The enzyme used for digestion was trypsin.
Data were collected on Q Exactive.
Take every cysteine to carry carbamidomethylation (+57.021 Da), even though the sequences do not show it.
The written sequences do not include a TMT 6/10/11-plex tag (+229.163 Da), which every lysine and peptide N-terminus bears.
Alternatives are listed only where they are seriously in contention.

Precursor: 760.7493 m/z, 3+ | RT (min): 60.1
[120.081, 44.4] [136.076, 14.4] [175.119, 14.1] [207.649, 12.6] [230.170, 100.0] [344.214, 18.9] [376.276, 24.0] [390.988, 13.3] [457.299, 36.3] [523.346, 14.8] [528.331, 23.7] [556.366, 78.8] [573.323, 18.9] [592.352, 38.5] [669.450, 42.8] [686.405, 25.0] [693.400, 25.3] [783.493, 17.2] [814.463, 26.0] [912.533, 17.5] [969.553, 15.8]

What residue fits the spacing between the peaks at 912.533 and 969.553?
The spacing comes out at 57.020. That corresponds to glycine (G), residue mass 57.021.

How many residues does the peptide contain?
Residue count: 16.

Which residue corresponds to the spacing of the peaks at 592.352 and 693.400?
The distance between the peaks is 101.048, which fits the residue mass of threonine (T), 101.048.

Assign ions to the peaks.
230.170: tag ion, 556.366: b(3), 120.081: F immonium, 669.450: b(4), 592.352: y(3), 457.299: b(2), 693.400: y(4), 376.276: y(1), 344.214: b(1), 912.533: b(6), 783.493: b(5), 969.553: b(7)

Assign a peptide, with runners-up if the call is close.
- NIVINEGTEQFITSEK (99%)

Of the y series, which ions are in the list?
y1, y3 and y4.

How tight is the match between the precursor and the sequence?
Referenced to the computed m/z of 760.7544, the error is -6.7 ppm.

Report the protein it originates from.
Serine protease 59, tandem duplicate 2 isoform X1 (prss59.2, A0AC58HF42), residues 88 to 103 (not unique: other genes encoding it, 1).

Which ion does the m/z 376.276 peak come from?
It is y(1) at m/z 376.276: the last residue (K), charge 1+.